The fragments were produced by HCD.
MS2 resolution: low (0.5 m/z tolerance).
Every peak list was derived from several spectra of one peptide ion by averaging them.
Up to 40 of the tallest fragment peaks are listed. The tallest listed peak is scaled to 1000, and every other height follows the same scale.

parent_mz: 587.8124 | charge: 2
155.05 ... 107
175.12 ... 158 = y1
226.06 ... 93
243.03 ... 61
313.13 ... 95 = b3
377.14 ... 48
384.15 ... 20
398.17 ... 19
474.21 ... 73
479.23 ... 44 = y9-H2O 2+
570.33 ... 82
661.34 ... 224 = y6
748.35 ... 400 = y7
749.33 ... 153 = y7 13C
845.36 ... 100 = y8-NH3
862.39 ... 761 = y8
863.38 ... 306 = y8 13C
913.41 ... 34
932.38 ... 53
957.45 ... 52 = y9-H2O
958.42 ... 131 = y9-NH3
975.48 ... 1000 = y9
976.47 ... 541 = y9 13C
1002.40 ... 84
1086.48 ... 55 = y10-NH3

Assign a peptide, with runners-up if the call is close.
- AQLNSLQSGTR: 99%

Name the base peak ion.
The signal at m/z 975.48 is annotated y9: the last 9 residues (LNSLQSGTR), charge 1+.

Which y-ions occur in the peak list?
y1, y6, y7, y8 and y9.